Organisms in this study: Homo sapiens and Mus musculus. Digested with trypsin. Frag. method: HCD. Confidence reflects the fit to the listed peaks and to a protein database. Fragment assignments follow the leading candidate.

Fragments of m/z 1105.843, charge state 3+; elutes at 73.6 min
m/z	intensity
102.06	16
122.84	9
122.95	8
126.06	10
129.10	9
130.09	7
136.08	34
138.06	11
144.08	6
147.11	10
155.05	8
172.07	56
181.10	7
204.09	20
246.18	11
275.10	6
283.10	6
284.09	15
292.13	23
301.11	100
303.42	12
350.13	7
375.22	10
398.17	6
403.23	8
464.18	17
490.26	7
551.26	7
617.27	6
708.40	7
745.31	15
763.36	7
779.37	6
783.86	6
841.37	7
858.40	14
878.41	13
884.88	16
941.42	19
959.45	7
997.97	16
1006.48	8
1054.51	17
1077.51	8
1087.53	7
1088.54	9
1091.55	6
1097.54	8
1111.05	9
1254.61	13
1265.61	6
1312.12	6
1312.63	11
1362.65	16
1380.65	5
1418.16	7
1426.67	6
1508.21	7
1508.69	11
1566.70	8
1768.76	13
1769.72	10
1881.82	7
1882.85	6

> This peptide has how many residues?
It contains 30 residues.

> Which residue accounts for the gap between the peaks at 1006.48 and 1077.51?
gap=71.03; residue=alanine (A); residue mass=71.04

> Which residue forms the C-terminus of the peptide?
Lysine, i.e. K.

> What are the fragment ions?
147.11 -> y1 | 246.18 -> y2 | 375.22 -> y3 | 490.26 -> y4 | 763.36 -> y6 | 1006.48 -> y8 | 1077.51 -> y9 | 1265.61 -> y11 | 1380.65 -> y12 | 1566.70 -> y14 | 783.86 -> y14^2 | 841.37 -> y15^2 | 1768.76 -> y16 | 884.88 -> y16^2 | 1881.82 -> y17 | 941.42 -> y17^2 | 997.97 -> y18^2 | 1054.51 -> y19^2 | 1111.05 -> y20^2 | 1254.61 -> y23^2 | 1312.12 -> y24^2 | 1362.65 -> y25^2 | 1426.67 -> y26^2 | 1508.21 -> y27^2 | 172.07 -> b2 | 301.11 -> b3 | 464.18 -> b4 | 129.10 -> y1-H2O | 130.09 -> y1-NH3 | 1418.16 -> y26-NH3^2 | 155.05 -> b2-NH3 | 283.10 -> b3-H2O | 284.09 -> b3-NH3 | 144.08 -> a2 | 292.13 -> YQ internal | 350.13 -> GEY internal | 102.06 -> immonium E | 136.08 -> immonium Y | 1312.63 -> y24^2 M+1

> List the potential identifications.
NGEYQTDGTEILLLSDGEDSTAKDC[+57.0215]IDEVK - 99%

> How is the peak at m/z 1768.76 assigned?
The ion observed at m/z 1768.76 is y16. It represents the last 16 residues (SDGEDSTAKDCIDEVK), charge 1+.

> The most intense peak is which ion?
The signal at m/z 301.11 is annotated b3: the first 3 residues (NGE), charge 1+.

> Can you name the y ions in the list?
y1, y2, y3, y4, y6, y8, y9, y11, y12, y14, y15, y16, y17, y18, y19, y20, y23, y24, y25, y26 and y27.